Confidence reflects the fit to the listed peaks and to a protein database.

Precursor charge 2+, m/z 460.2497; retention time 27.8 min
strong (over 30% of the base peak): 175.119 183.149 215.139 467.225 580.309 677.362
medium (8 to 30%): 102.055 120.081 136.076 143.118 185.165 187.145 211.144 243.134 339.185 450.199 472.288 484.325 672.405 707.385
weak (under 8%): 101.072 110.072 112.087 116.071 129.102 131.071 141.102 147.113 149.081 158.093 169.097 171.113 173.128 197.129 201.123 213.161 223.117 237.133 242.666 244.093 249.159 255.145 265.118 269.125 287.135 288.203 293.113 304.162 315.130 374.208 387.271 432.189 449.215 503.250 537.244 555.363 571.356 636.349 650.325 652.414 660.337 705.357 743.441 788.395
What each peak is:
y5 677.36
a2 215.14
y3 467.23
y4 580.31
internal-PL-CO 183.15
y1 175.12
y5++ 339.19
internal-PL 211.14
b2 243.13
immonium E 102.06
immonium Y 136.08
y3-NH3 450.20
y2 304.16
y5-NH3 660.34
internal-YE 293.11
y2-NH3 287.14
y1-NH3 158.09
internal-PLY 374.21
internal-YE-CO 265.12
immonium R-NH3 112.09
internal-EPLY 503.25
y6-H2O 788.40
y3-H2O 449.22
Proposed peptide: LEPLYER
Confidence in the match: 99%
Matched intensity: 66%; Bond coverage: 5 of 6; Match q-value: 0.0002; Source protein: CCAAT/enhancer-binding protein alpha (CEBPA, P49715); Neutral mass: 918.485 Da; Order taken from the database: L1-E2

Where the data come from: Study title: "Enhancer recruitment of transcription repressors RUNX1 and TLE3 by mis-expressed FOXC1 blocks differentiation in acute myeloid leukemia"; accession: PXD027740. Material from Homo sapiens was analysed. The sample: strain: Fujioka; material: cultured cells, crosslinked nuclear lysate; clinical group: acute myeloid leukemia; treatment: FOXC1 antibody pull-down; extract: RIME immunoprecipitate. The proteins were cleaved with trypsin. Instrument = Q Exactive; fragmentation = HCD.